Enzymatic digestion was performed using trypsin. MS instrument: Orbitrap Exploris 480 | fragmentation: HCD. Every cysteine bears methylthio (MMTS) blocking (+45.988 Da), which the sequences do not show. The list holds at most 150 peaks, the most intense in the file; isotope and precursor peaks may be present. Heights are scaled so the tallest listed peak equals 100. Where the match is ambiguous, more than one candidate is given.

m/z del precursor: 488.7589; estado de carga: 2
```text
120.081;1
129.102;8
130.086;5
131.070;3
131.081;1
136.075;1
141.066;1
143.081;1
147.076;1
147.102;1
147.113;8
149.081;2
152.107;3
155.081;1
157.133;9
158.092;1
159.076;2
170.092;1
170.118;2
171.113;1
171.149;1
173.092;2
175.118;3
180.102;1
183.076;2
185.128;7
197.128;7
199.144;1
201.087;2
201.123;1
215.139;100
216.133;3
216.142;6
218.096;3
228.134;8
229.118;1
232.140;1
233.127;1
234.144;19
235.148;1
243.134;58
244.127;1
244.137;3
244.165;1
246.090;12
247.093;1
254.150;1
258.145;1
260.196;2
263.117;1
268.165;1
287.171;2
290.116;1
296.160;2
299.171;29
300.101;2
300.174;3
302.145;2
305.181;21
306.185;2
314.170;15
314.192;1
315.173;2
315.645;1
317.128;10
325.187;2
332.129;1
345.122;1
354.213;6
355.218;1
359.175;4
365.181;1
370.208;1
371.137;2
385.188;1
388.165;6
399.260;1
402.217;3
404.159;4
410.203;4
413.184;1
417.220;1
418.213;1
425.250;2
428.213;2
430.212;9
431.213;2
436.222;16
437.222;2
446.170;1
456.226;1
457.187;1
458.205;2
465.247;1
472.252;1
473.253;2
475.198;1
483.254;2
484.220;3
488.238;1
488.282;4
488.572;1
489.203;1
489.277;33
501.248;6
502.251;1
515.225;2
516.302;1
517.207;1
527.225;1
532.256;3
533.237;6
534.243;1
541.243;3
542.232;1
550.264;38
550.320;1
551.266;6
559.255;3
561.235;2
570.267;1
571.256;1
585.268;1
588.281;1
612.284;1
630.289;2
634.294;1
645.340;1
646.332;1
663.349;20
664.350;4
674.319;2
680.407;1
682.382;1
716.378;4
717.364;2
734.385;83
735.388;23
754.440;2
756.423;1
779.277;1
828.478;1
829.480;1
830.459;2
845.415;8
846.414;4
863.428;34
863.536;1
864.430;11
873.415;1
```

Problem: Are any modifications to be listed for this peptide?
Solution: No, none to report.

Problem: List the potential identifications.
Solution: LEAINMASK [0.99]

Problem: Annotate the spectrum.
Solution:
215.139  a_2
734.385  y_7
243.134  b_2
550.264  y_5
863.428  y_8
299.171  internal AIN
735.388  y_7 isotope
305.181  y_3
663.349  y_6
234.144  y_2
436.222  y_4
314.170  b_3
246.090  internal NM
864.430  y_8 isotope
317.128  internal NMA
157.133  internal AI-CO
430.212  internal AINM
147.113  y_1
129.102  y_1-H2O
845.415  y_8-H2O
228.134  internal IN
185.128  internal AI
551.266  y_5 isotope
533.237  y_5-NH3
216.142  a_2 isotope
130.086  y_1-NH3
664.350  y_6 isotope
846.414  y_8-H2O isotope
404.159  internal NMAS
716.378  y_7-H2O
359.175  internal INM
244.137  b_2 isotope
218.096  internal NM-CO
300.174  internal AIN isotope
216.133  y_2-H2O
532.256  y_5-H2O
173.092  internal EA-CO
296.160  b_3-H2O
717.364  y_7-NH3
201.087  internal EA
159.076  internal AS
287.171  y_3-H2O
428.213  internal EAIN
437.222  y_4 isotope
315.173  b_3 isotope
183.076  internal EA-H2O
306.185  y_3 isotope
431.213  internal AINM isotope
418.213  y_4-H2O
645.340  y_6-H2O
235.148  y_2 isotope
534.243  y_5-NH3 isotope
141.066  internal AS-H2O
131.081  internal AS-CO
247.093  internal NM isotope
290.116  internal MAS

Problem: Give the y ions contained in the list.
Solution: y1, y2, y3, y4, y5, y6, y7 and y8.

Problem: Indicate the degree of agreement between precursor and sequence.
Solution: Referenced to the computed m/z of 488.7602, the error is -2.7 ppm.

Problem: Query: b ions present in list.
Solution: b2 and b3.